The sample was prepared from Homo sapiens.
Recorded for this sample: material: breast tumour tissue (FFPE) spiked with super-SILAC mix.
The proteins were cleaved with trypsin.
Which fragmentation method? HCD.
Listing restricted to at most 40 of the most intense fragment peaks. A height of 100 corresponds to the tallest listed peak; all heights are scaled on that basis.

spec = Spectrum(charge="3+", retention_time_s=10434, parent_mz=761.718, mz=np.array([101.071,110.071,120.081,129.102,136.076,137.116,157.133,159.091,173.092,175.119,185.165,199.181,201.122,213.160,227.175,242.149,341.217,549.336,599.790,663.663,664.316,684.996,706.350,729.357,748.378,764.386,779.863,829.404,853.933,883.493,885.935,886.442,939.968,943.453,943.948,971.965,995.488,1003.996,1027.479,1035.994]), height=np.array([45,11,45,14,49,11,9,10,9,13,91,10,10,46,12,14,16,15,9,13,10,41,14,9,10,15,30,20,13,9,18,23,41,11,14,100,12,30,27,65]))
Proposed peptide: VLQGDLVM(ox)NVYRDGAWGAFR (99%)
Chemical formula: C102H155N29O29S; Calculated monoisotopic mass: 2282.1266 Da; Bond coverage: 10 of 19; Protein match: Fatty acid synthase (FASN, P49327); Location: 1496-1515; Observed mass: 2282.132 Da; Residues the ladder does not order: V1-L2, N9-V10, Y11-D13, G14-F19
Peak labels:
y1: 175.119
y7: 764.386
y10++: 599.790
y12++: 706.350
y13++: 779.863
y14++: 829.404
y15++: 885.935
y16++: 943.453
y17++: 971.965
y18++: 1035.994
b2: 213.160
b3: 341.217
y17-CH4SO++: 939.968
y18-CH4SO++: 1003.996
y18-NH3++: 1027.479
a2: 185.165
internal-LQ: 242.149
imm(Q): 101.071
imm(F): 120.081
imm(Y): 136.076
imm(W): 159.091
y15++ isotope: 886.442
y16++ isotope: 943.948